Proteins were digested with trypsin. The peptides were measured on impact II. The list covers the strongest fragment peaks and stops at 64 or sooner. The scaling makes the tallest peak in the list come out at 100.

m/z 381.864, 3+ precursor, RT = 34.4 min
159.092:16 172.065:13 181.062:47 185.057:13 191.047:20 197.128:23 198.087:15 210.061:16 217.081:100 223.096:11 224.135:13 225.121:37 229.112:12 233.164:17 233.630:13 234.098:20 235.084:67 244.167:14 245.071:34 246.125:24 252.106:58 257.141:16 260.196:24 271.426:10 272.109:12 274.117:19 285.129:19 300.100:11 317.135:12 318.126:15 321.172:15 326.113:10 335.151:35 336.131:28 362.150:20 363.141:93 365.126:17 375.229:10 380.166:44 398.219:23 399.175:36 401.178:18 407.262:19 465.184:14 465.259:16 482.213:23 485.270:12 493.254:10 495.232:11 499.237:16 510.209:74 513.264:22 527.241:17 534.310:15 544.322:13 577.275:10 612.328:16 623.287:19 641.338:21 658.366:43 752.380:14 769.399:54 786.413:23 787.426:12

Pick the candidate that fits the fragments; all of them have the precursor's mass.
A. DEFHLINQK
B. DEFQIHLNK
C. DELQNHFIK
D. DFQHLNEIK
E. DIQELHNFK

Option C.

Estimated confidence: very strong
Fragment annotation: 217.081: a2 | 245.071: b2 | 260.196: y2 | 321.172: y5-NH3++ | 380.166: QNH internal | 398.219: HFI internal | 399.175: NHF internal | 407.262: y3 | 499.237: b8++ | 544.322: y4 | 641.338: y5-NH3 | 658.366: y5 | 769.399: y6-NH3 | 786.413: y6